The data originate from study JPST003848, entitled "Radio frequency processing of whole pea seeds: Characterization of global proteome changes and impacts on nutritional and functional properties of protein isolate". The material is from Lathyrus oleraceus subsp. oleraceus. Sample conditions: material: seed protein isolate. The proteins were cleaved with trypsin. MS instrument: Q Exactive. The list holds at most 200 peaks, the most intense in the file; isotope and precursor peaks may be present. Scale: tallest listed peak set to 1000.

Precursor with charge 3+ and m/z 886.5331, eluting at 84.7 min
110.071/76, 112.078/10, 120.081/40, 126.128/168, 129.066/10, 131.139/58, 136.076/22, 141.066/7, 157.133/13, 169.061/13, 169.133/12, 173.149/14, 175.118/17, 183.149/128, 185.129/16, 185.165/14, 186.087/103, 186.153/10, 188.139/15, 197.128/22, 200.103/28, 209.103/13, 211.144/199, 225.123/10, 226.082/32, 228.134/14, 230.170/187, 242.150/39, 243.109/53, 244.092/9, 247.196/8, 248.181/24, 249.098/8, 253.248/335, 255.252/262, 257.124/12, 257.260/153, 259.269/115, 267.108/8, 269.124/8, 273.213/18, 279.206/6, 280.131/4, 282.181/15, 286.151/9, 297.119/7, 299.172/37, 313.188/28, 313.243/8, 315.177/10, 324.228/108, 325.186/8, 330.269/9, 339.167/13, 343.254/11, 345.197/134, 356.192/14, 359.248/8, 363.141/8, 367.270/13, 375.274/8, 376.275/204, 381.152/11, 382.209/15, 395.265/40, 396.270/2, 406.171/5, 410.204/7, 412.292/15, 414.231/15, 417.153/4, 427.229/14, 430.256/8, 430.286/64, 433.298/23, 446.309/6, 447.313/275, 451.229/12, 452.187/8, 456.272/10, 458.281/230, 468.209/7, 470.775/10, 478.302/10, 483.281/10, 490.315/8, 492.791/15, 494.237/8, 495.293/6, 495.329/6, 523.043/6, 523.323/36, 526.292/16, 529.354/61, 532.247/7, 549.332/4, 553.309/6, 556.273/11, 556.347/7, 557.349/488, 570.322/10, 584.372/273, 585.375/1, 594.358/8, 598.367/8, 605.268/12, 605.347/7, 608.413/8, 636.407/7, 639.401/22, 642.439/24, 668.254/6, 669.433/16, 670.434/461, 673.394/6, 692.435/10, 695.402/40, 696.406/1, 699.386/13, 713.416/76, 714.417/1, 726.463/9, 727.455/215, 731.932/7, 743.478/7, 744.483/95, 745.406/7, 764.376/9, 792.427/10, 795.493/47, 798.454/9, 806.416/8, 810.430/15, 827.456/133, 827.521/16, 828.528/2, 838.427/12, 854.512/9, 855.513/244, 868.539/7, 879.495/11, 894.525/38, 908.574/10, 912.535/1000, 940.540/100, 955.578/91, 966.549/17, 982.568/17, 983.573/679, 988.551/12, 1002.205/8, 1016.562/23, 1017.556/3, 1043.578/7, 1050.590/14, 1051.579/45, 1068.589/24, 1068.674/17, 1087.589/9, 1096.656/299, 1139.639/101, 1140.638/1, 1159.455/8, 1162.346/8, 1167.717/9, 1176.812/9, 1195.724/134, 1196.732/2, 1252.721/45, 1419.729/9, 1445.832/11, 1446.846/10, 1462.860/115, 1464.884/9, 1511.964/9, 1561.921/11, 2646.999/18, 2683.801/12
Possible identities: {"(+229.16)-DLVLGQGALVPLLAQLNEHAK(+229.16)": "confident, 99%"}
Chemical formula: C115[13C]8H207N29[15N]2O33 | Precursor mass error: +3.5 ppm | Share of listed intensity explained: 78% | Bonds covered: 18 of 20 | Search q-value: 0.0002 | From protein: Importin subunit alpha (KIW84_064111, A0A9D5A8N7) | Residues: 195-215 | Stretches of unproven order: P11-L12, A14-Q15
Fragment ions: 376.275: y(1)+, 447.313: y(2)+, 584.372: y(3)+, 713.416: y(4)+, 827.456: y(5)+, 414.231: y(5)++, 940.540: y(6)+, 470.775: y(6)++, 1139.639: y(8)+, 570.322: y(8)++, 1252.721: y(9)+, 1462.860: y(11)+, 731.932: y(11)++, 1561.921: y(12)+, 345.197: b(1)+, 458.281: b(2)+, 557.349: b(3)+, 670.434: b(4)+, 727.455: b(5)+, 855.513: b(6)+, 912.535: b(7)+, 983.573: b(8)+, 1096.656: b(9)+, 1195.724: b(10)+, 359.248: y(1)-NH3+, 695.402: y(4)-H2O+, 810.430: y(5)-NH3+, 1050.590: y(7)-H2O+, 1051.579: y(7)-NH3+, 526.292: y(7)-NH3++, 1445.832: y(11)-NH3+, 894.525: b(7)-H2O+, 966.549: b(8)-NH3+, 430.286: a(2)+, 529.354: a(3)+, 642.439: a(4)+, 827.521: a(6)+, 955.578: a(8)+, 129.066: internal-GA, 157.133: internal-AL-CO, 169.133: internal-VP-CO, 183.149: internal-PL-CO, 185.129: internal-AL, 186.087: internal-GQ, 197.128: internal-VP, 200.103: internal-AQ, 209.103: internal-HA, 211.144: internal-PL, 226.082: internal-NE-H2O, 228.134: internal-LN, 242.150: internal-QL, 243.109: internal-GQG, 244.092: internal-NE, 249.098: internal-EH-H2O, 257.124: internal-QGA, 267.108: internal-EH, 299.172: internal-LGQ, 313.188: internal-LAQ, 324.228: internal-PLL, 356.192: internal-QLN, 363.141: internal-NEH-H2O, 381.152: internal-NEH, 395.265: internal-PLLA, 427.229: internal-AQLN, 452.187: internal-NEHA, 494.237: internal-LNEH, 523.323: internal-PLLAQ, 636.407: internal-PLLAQL, 110.071: imm(H), 230.170: tag ion, 126.128: tag reporter, 131.139: tag reporter, 396.270: internal-PLLA isotope, 585.375: y(3)+ isotope, 696.406: y(4)-H2O+ isotope, 714.417: y(4)+ isotope, 828.528: a(6)+ isotope, 1140.638: y(8)+ isotope, 1196.732: b(10)+ isotope, 1446.846: y(11)-NH3+ isotope